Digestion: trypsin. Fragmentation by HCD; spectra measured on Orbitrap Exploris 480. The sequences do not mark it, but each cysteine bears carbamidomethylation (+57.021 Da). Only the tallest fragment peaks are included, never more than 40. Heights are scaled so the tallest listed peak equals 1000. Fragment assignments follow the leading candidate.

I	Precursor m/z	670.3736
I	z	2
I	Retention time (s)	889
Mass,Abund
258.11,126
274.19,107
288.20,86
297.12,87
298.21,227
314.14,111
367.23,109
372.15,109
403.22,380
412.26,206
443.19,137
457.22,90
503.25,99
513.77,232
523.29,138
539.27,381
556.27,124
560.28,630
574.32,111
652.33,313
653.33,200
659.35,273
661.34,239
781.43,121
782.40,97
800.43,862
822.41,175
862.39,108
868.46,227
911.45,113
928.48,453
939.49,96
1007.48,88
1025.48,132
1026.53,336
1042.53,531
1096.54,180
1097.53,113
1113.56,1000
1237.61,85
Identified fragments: 288.20 y2 +IR, 800.43 y7, 928.48 y8 +Q, 1042.53 y9 +N, 1113.56 y10 +A, 298.21 b3 +LLA, 412.26 b4 +N, 911.45 y8-NH3, 1096.54 y10-NH3, 652.33 b6-NH3, 258.11 int QE, 372.15 int NQE, 443.19 int ANQE
Possible peptides: {"LLANQEPGTQIR": "90%"}
PTMs: none
Formula: C57H98N18O19
Calculated mass: 1338.7256 Da
Precursor mass error: +5.3 ppm
Share of listed intensity explained: 47%
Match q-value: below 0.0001
Observed mass: 1338.733 Da